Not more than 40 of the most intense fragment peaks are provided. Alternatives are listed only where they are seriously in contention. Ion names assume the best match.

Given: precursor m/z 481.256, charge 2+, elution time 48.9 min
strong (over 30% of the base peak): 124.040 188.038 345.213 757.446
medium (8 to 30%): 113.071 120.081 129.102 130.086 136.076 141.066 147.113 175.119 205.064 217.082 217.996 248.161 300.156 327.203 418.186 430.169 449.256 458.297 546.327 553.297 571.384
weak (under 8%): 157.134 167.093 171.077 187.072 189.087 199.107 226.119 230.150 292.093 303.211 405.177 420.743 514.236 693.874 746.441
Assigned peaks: 147.113 = y1+ +K | 248.161 = y2+ +T | 345.213 = y3+ +P | 458.297 = y4+ +L | 571.384 = y5+ +L | 757.446 = y7+ +GE | 205.064 = b2+ +GM[+15.9949] | 129.102 = y1-H2O+ | 130.086 = y1-NH3+ | 230.150 = y2-H2O+ | 327.203 = y3-H2O+ | 141.066 = b2-CH4SO+ | 553.297 = b6-CH4SO+ | 449.256 = precursor-CH4SO++ | 300.156 = internal GEL
Proposed peptides:
1. GM[+15.9949]GELLPTK (confidence 0.99)
Modifications: oxidation on M2; Formula: C41H72N10O14S; Monoisotopic mass: 960.4950 Da; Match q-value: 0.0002; Species: Homo sapiens; Order taken from the database: G1-M2, G3-E4

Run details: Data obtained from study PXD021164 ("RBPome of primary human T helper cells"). organism=Homo sapiens. Recorded for this sample: material: CD4+ T helper cells (TH0 culture); treatment: UV crosslinking; extract: oligo-dT RNA interactome capture eluate, RNase treated. Peptides were generated by digestion with trypsin. Acquisition: HCD on Q Exactive HF.